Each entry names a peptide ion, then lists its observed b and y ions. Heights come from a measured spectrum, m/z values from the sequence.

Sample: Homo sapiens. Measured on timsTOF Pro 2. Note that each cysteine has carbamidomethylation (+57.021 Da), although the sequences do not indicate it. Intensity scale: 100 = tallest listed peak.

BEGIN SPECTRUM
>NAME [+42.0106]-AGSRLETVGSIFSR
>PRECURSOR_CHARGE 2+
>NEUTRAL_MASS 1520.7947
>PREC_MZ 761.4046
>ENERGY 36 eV
No.	mz	I(rel)	annotation
1	262.151	49	y2
2	409.219	37	y3
3	414.210	21	b4
4	522.303	62	y4
5	527.294	20	b5
6	609.336	37	y5
7	656.336	51	b6
8	666.357	59	y6
9	757.384	57	b7
10	765.425	10	y7
11	856.452	43	b8
12	866.473	100	y8
13	913.474	54	b9
14	995.516	40	y9
15	1000.506	33	b10
16	1108.600	73	y10
17	1113.590	12	b11
18	1260.658	19	b12
END SPECTRUM

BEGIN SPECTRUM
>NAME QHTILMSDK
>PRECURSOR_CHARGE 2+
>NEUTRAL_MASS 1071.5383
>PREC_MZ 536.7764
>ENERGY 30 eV
No.	mz	I(rel)	annotation
1	262.140	37	y2
2	266.125	58	b2
3	349.172	5	y3
4	480.212	47	y4
5	480.257	18	b4
6	593.296	100	y5
7	593.341	21	b5
8	706.380	26	y6
9	807.428	89	y7
10	811.413	20	b7
11	926.440	12	b8
12	944.487	27	y8
END SPECTRUM

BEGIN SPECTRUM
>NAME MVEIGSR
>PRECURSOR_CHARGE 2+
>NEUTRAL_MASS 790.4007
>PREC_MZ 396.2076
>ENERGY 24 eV
No.	mz	I(rel)	annotation
1	231.116	9	b2
2	319.172	10	y3
3	360.159	6	b3
4	432.257	21	y4
5	561.299	100	y5
6	660.367	40	y6
END SPECTRUM

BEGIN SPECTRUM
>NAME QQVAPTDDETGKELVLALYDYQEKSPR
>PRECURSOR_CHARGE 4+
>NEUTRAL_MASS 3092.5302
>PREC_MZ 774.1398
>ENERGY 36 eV
No.	mz	I(rel)	annotation
1	257.124	19	b2
2	272.172	66	y2
3	356.193	65	b3
4	359.204	55	y3
5	427.230	34	b4
6	454.235	65	y7++
7	487.299	22	y4
8	593.280	33	y9++
9	616.341	46	y5
10	635.799	26	b12++
11	649.822	73	y10++
12	685.341	29	y11++
13	700.320	40	b13++
14	741.883	100	y12++
15	744.400	30	y6
16	791.417	30	y13++
17	806.397	33	b15++
18	847.959	32	y14++
19	855.384	18	b8
20	862.939	26	b16++
21	907.463	44	y7
22	912.481	45	y15++
23	976.528	14	y16++
24	1005.039	8	y17++
25	1022.490	47	y8
26	1055.563	16	y18++
27	1120.084	38	y19++
28	1177.597	38	y20++
29	1185.553	45	y9
30	1285.635	31	y22++
31	1298.638	16	y10
32	1334.161	24	y23++
33	1369.675	27	y11
34	1369.680	6	y24++
END SPECTRUM

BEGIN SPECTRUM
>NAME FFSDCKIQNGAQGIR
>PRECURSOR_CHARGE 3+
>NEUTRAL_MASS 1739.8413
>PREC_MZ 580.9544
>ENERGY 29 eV
No.	mz	I(rel)	annotation
1	295.144	10	b2
2	345.224	11	y3
3	358.196	8	y7++
4	382.176	4	b3
5	473.283	13	y4
6	497.203	12	b4
7	513.739	8	b8++
8	542.815	8	y10++
9	544.320	13	y5
10	599.271	10	b10++
11	601.342	20	y6
12	622.830	22	y11++
13	657.234	5	b5
14	680.344	16	y12++
15	715.385	16	y7
16	723.860	100	y13++
17	727.330	14	b13++
18	797.394	30	y14++
19	843.443	15	y8
20	898.413	11	b7
21	956.527	19	y9
22	1026.471	2	b8
23	1084.622	3	y10
24	1453.653	2	b13
END SPECTRUM

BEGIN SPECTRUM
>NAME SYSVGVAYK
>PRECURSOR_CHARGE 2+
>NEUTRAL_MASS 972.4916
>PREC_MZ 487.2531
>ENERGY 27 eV
No.	mz	I(rel)	annotation
1	251.103	16	b2
2	310.176	10	y2
3	338.135	13	b3
4	381.213	18	y3
5	480.282	11	y4
6	537.303	24	y5
7	593.293	16	b6
8	636.372	19	y6
9	723.404	100	y7
10	827.393	7	b8
11	886.467	9	y8
END SPECTRUM

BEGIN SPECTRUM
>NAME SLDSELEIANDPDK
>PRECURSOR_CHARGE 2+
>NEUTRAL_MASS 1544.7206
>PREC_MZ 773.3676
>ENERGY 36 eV
No.	mz	I(rel)	annotation
1	262.140	25	y2
2	316.150	100	b3
3	359.193	38	y3
4	403.182	31	b4
5	474.219	46	y4
6	532.225	35	b5
7	588.262	42	y5
8	645.309	28	b6
9	659.299	75	y6
10	772.384	87	y7
11	774.352	30	b7
12	887.436	18	b8
13	901.426	60	y8
14	958.473	51	b9
15	1014.510	73	y9
16	1072.516	30	b10
17	1143.553	44	y10
18	1187.543	18	b11
19	1230.585	36	y11
20	1284.595	29	b12
21	1345.612	37	y12
END SPECTRUM